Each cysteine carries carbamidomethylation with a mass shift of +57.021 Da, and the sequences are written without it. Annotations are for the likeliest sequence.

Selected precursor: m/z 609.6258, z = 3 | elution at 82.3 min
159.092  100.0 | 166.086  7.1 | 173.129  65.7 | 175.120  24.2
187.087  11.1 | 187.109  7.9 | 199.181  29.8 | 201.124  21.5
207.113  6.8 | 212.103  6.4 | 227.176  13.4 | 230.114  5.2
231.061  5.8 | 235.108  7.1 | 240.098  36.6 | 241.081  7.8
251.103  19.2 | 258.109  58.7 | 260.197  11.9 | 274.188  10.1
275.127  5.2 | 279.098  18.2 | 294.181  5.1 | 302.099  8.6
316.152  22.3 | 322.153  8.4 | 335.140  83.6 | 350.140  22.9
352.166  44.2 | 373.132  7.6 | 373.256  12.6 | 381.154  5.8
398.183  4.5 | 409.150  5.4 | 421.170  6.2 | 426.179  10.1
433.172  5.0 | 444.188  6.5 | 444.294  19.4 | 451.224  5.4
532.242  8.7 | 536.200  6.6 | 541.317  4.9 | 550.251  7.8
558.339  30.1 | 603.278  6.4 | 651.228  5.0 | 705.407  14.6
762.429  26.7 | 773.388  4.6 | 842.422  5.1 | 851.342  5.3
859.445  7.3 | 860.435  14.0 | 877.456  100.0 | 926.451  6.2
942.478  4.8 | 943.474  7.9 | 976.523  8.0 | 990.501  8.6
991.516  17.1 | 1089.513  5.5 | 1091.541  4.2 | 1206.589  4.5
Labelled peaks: 175.120 [y(1)], 274.188 [y(2)], 373.256 [y(3)], 444.294 [y(4)], 558.339 [y(5)], 705.407 [y(6)], 762.429 [y(7)], 877.456 [y(8)], 976.523 [y(9)], 1091.541 [y(10)], 1206.589 [y(11)], 201.124 [b(2)], 316.152 [b(3)], 550.251 [b(5)], 851.342 [b(8)], 541.317 [y(5)-NH3], 860.435 [y(8)-NH3], 532.242 [b(5)-H2O], 603.278 [b(6)-H2O], 173.129 [a(2)], 258.109 [int(AAD)], 302.099 [int(ADD)], 421.170 [int(DYAA)]
Shortlist:
#1 TVDYAADDVN(deam)GFNAVVR (very high, 99%)
Elemental formula: C79H119N21O29; Theoretical neutral mass: 1825.8483 Da; Explained intensity: 45%; Bonds covered: 14 of 16; Order not shown by the fragments: T1-V2, Y4-A5

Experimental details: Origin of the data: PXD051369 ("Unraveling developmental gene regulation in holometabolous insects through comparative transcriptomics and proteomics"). The sample material stems from Bombyx mori. Sample details: material: whole animal; time: pupa, day 3 post-pupation; stage: pupa. The protease used was trypsin. MS/MS on Orbitrap Exploris 480, fragmentation by HCD.